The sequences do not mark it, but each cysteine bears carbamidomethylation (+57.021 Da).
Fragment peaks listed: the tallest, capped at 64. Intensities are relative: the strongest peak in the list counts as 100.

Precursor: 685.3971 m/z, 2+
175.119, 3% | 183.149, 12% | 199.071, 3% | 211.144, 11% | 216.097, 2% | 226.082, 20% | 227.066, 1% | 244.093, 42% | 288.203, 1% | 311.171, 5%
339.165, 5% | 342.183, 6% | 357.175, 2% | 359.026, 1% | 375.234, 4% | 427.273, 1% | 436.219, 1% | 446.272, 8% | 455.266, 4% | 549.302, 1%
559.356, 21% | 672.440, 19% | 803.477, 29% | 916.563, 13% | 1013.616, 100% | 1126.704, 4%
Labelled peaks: y1 at 175.12, y2 at 288.20, y3 at 375.23, y4 at 446.27, y5 at 559.36, y6 at 672.44, y7 at 803.48, y8 at 916.56, y9 at 1013.62, y10 at 1126.70, b2 at 244.09, b3 at 357.18, b2-H2O at 226.08, b2-NH3 at 227.07, b3-H2O at 339.17, b4-H2O at 436.22, b5-H2O at 549.30, a2 at 216.10, LP-CO internal at 183.15, LP internal at 211.14, PLM internal at 342.18, LPLM internal at 455.27
Ranked matches:
1. ENLPLMIIASLR, high, 99%
Calculated mass: 1368.7799 Da
Error: -0.2 ppm
Intensity explained: 97%
From protein: Acetyl-CoA carboxylase (pod-2, H2L0M0)
Protein's organism: Caenorhabditis elegans

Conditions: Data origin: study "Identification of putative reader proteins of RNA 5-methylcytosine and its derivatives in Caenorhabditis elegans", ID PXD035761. The sample analysed here came from Caenorhabditis elegans. Sample details: material: whole worm lysate, RNA bait pulldown; time: gravid adult; medium: NGM plates with E. coli HB101. enzyme=trypsin. MS used: Q Exactive. Fragment peaks have been charge-reduced to 1+ wherever their charge could be determined.